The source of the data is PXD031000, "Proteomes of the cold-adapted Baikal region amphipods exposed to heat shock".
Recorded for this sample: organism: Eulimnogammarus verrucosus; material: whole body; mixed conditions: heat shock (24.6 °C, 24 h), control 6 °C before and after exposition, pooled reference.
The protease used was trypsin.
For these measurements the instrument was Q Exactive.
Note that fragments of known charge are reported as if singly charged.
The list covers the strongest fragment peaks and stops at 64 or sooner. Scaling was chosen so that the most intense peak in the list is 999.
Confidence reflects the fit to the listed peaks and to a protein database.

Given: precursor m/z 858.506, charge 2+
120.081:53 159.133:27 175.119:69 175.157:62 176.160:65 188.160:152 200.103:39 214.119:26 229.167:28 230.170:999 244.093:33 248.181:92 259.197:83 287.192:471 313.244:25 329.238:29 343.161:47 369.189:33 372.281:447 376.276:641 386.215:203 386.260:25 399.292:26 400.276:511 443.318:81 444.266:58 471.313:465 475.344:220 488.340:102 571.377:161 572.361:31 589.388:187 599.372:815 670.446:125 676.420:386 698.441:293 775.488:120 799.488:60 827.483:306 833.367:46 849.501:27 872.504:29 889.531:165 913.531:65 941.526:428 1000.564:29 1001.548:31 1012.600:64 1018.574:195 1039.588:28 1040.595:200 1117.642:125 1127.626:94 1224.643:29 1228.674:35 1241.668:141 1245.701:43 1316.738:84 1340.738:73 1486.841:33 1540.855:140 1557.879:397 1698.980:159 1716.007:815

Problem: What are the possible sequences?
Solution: {"[+229.1629]-GIAQVENVSNVK[+229.1629]": "99%"}

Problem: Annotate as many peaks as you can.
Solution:
* 200.103 = int AQ
* 214.119 = int NV
* 230.170 = intact tag
* 244.093 = int EN
* 259.197 = a1+
* 287.192 = b1+
* 343.161 = int VEN
* 372.281 = a2+
* 376.276 = y1+
* 400.276 = b2+
* 443.318 = a3+
* 471.313 = b3+
* 475.344 = y2+
* 571.377 = y3-H2O+
* 572.361 = y3-NH3+
* 589.388 = y3+
* 599.372 = b4+
* 670.446 = a5+
* 676.420 = y4+
* 698.441 = b5+
* 775.488 = y5+
* 799.488 = a6+
* 827.483 = b6+
* 849.501 = p-H2O++
* 872.504 = y6-NH3+
* 889.531 = y6+
* 913.531 = a7+
* 941.526 = b7+
* 1000.564 = y7-H2O+
* 1001.548 = y7-NH3+
* 1012.600 = a8+
* 1018.574 = y7+
* 1040.595 = b8+
* 1117.642 = y8+
* 1127.626 = b9+
* 1224.643 = b10-NH3+
* 1228.674 = y9-NH3+
* 1241.668 = b10+
* 1245.701 = y9+
* 1316.738 = y10+
* 1340.738 = b11+
* 1716.007 = p+

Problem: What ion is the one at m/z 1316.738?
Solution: Peak at m/z 1316.738, assigned y10+: the last 10 residues (AQVENVSNVK), charge 1+.

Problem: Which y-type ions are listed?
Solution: y1, y2, y3, y4, y5, y6, y7, y8, y9 and y10.

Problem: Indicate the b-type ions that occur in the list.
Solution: b1, b2, b3, b4, b5, b6, b7, b8, b9, b10 and b11.

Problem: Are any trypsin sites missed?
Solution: None were missed.